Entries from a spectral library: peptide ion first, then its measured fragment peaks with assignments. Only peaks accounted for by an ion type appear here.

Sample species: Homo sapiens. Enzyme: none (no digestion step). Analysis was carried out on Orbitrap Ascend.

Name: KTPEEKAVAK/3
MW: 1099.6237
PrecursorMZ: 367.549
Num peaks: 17
129.102 100 y(1)-H2O
130.086 24 y(1)-NH3
147.113 16 y(1)
159.113 14 y(3)(2+)
213.124 2 b(2)-NH3
218.150 8 y(2)
230.150 3 b(2)
242.151 4 internal-AVA
356.144 5 internal-PEE
388.255 8 y(4)
516.353 3 y(5)
627.386 5 y(6)-H2O
645.393 5 y(6)
654.348 5 internal-PEEKAV
756.418 3 y(7)-H2O
774.435 12 y(7)
871.488 29 y(8)
Confidence in the match: 0.99

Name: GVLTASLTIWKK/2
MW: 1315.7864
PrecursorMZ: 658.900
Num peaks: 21
129.102 49 a(2)
130.086 4 y(1)-NH3
147.113 5 y(1)
187.144 3 internal-LT-CO
197.129 4 internal-LT-H2O
215.139 9 internal-LT
270.181 6 b(3)
275.209 4 y(2)
315.182 5 internal-WK
424.255 5 b(5)-H2O
461.289 8 y(3)
524.315 8 y(9)(2+)
571.851 8 y(10)-H2O(2+)
649.896 13 prec-H2O(2+)
675.421 5 y(5)
788.501 5 y(6)
875.538 38 y(7)
946.574 42 y(8)
1047.620 56 y(9)
1160.706 62 y(10)
1316.794 100 prec
Confidence in the match: 0.99

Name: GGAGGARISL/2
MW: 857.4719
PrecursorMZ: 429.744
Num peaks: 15
132.102 12 y(1)
219.134 7 y(2)
372.723 4 y(8)(2+)
401.233 6 y(9)(2+)
420.738 12 prec-H2O(2+)
488.319 4 y(4)
527.270 4 b(7)
559.359 10 y(5)
612.355 3 a(8)
616.378 30 y(6)
640.352 5 b(8)
655.389 19 y(7)-H2O
673.400 100 y(7)
726.426 37 y(8)-H2O
744.439 9 y(8)
Confidence in the match: 0.99

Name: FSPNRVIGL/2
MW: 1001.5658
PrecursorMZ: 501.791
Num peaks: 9
120.081 24 immonium F
132.102 12 y(1)
189.124 5 y(2)
207.113 18 a(2)
235.108 6 b(2)
580.357 5 internal-PNRVI
671.420 5 y(6)
768.473 100 y(7)
814.462 8 b(7)
Confidence in the match: 0.90